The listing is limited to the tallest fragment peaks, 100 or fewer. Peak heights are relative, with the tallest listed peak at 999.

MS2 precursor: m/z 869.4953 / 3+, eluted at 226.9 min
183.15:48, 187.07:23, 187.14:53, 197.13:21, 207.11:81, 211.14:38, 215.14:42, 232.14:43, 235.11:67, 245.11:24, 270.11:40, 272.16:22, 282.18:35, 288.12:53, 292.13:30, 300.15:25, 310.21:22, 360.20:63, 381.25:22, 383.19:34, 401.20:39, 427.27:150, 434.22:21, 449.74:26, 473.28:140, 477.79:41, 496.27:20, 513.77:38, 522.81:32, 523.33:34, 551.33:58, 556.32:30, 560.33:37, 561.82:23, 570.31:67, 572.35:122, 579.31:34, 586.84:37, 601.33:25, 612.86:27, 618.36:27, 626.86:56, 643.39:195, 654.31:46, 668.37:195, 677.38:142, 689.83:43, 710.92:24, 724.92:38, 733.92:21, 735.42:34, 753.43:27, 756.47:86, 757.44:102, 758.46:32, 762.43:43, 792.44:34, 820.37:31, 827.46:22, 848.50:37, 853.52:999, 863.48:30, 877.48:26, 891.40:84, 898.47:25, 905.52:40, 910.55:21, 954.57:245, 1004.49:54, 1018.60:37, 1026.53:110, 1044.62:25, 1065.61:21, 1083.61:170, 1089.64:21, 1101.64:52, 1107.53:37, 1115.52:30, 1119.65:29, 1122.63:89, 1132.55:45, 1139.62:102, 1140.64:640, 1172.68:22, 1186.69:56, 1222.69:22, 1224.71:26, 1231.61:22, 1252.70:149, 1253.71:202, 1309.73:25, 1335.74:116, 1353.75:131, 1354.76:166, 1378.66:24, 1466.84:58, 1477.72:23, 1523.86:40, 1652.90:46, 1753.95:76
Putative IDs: no peptide assigned
Measured neutral mass: 2605.464 Da

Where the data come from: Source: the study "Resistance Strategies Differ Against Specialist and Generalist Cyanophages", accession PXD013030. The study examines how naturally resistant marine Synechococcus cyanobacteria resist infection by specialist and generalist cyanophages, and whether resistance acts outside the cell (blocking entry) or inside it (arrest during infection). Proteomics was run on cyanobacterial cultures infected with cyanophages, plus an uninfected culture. Conditions of this sample: organism: Synechococcus; treatment: cyanophage infection. Enzymatic digestion was performed using trypsin. For these measurements the instrument was Q Exactive and fragmentation was done by HCD.